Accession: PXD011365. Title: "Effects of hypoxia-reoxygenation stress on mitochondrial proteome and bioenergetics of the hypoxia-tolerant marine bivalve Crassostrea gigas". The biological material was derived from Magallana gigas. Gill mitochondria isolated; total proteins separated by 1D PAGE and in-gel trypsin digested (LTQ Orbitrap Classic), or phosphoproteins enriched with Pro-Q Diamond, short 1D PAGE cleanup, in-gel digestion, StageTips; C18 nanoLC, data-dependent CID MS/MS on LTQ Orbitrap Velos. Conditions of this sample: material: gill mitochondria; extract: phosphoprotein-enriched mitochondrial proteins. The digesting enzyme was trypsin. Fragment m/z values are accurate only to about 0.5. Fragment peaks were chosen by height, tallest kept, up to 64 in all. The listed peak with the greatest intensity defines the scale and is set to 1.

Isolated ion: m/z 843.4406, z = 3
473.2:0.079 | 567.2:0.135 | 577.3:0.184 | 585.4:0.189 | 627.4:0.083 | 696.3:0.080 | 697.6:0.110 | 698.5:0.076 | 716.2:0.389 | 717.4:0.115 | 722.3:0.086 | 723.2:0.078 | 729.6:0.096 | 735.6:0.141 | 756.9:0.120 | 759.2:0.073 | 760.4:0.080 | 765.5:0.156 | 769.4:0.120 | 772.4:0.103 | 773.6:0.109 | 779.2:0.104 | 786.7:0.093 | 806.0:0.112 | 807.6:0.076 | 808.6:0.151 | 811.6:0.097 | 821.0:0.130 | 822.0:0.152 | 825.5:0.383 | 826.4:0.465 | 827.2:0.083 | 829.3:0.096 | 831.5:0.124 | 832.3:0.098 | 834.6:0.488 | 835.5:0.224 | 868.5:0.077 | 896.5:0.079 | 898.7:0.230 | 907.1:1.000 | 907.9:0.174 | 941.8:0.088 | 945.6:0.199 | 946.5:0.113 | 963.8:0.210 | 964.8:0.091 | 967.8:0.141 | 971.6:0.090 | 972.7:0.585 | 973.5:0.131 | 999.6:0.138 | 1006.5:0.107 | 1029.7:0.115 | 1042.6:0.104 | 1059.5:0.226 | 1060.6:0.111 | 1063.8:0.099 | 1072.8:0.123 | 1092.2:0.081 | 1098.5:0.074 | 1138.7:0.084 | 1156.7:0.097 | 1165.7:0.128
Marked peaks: 577.3 [y5], 945.6 [y9], 473.2 [y9++], 1059.5 [y10 +N], 765.5 [y15++], 907.1 [y18++ +PSV], 972.7 [y19++ +M], 1072.8 [y21++ +SI], 1165.7 [y23++ +DA], 585.4 [b6], 999.6 [b10], 1098.5 [b11 +V], 735.6 [b15++], 821.0 [b17++ +NG], 567.2 [b6-H2O], 716.2 [b7 or y14++], 946.5 [y9 isotope], 1060.6 [y10 isotope]
Best candidate: VVDASIMPSVVSGNLNGPTIMVAEK (0.90)
Formula: C109H186N28O36S2 | Calculated mass: 2527.3026 Da | Precursor mass error: -1.0 ppm | Share of listed intensity explained: 40% | Bond coverage: 10 of 24 | Stretches of unproven order: D3-A4, S5-I6, P8-V10, S12-L15, P18-I20, M21-K25